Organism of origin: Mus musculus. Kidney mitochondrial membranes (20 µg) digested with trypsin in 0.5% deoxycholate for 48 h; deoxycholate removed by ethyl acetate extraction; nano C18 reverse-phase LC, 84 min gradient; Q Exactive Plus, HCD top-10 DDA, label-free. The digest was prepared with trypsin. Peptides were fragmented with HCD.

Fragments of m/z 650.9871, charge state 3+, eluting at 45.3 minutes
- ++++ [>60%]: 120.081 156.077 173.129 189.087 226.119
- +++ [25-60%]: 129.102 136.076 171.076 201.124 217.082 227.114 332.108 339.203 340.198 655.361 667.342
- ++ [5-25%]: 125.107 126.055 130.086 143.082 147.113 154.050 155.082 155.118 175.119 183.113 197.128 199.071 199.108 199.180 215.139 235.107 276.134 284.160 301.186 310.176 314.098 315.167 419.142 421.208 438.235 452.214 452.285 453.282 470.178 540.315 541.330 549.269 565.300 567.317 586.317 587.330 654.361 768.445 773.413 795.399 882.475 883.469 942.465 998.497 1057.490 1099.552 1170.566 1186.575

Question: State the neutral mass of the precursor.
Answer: In daltons, 1949.939, from (m/z − 1.00728) × 3.

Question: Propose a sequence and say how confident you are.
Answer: SEPEPQILDFQTQQYK, probability 0.99

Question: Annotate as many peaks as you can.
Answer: 147.11 -> y_1; 310.18 -> y_2; 438.24 -> y_3; 667.34 -> y_5; 795.40 -> y_6; 942.47 -> y_7; 1057.49 -> y_8; 1170.57 -> y_9; 217.08 -> b_2; 129.10 -> y_1-H2O; 130.09 -> y_1-NH3; 421.21 -> y_3-NH3; 549.27 -> y_4-NH3; 199.07 -> b_2-H2O; 189.09 -> a_2; 339.20 -> internal PQI; 452.21 -> internal PEPQ; 452.29 -> internal PQIL; 565.30 -> internal PEPQI; 567.32 -> internal PQILD; 120.08 -> imm. F; 136.08 -> imm. Y